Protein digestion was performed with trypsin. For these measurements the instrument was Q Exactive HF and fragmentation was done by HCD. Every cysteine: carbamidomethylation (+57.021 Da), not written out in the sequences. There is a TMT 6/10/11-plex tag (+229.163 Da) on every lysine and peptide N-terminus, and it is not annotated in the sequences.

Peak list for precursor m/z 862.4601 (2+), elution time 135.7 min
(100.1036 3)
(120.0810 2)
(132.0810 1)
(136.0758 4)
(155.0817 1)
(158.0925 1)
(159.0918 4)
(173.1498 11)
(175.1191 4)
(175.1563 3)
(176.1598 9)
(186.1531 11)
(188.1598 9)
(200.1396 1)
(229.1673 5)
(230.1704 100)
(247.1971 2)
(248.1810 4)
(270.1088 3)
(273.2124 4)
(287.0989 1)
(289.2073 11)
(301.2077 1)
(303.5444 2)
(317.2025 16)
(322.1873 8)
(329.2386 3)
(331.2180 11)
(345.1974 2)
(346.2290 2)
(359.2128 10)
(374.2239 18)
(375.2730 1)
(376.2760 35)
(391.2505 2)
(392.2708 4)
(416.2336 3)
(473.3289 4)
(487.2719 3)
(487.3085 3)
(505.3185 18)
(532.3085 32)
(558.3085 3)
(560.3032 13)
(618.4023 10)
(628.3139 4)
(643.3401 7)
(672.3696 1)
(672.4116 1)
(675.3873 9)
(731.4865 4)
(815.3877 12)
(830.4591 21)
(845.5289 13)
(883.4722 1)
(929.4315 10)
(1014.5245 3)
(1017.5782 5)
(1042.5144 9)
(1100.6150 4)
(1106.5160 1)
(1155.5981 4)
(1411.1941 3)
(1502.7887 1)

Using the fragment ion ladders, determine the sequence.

The uncharged mass of the precursor at m/z 862.4601 (2+) is 1722.906 Da.

y ladder, starting at 19.018 for water plus a proton, read from the C-terminus:
y1 376.2760: +357.2582 = K(+229.16)
y2 505.3185: +129.0425 = E
y3 618.4023: +113.0838 = L/I
y4 731.4865: +113.0842 = L/I
y5 845.5289: +114.0424 = N
y7 1017.5782: +172.0493 = a gap consistent with D + G
Interval from the last y ion to the full peptide (MH+): 706.33 = an unresolved gap

b ions, from the N-terminus, starting at a proton (1.007):
b1 317.2025: +316.1952 = S with the terminal +229.16
b2 374.2239: +57.0214 = G
b3 560.3032: +186.0793 = W
b 1106.5160: +546.2128 = an unresolved gap
MH+ minus water minus the last b ion: 599.39 = an unresolved gap

Between the cleavages of b 560.3032 and y 1017.5782, by the precursor mass: 147.04 = M(+15.99)

That gives SGWM[Oxidation]<gap 172.0493>NLLEK; these steps do not settle the rest. Leu and Ile weigh the same, so both are written L.

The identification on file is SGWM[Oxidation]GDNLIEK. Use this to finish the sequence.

172.0493 Da is GD, whose residues add up to 172.048.
The whole peptide comes to 1722.902 Da, against 1722.906 measured.

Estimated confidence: high
Fragment annotation:
230.1704 intact tag
376.2760 y1
532.3085 a3
830.4591 parent-CH4SO²⁺
374.2239 b2
505.3185 y2
317.2025 b1
560.3032 b3
845.5289 y5
815.3877 b6-CH4SO
289.2073 a1
929.4315 b7-CH4SO
618.4023 y3
1042.5144 b8-CH4SO
643.3401 b4-CH4SO
1017.5782 y7
1100.6150 y8-CH4SO
159.0918 imm(W)
1155.5981 b9-CH4SO
731.4865 y4
487.3085 y2-H2O
346.2290 a2
287.0989 internal GDN
1106.5160 b8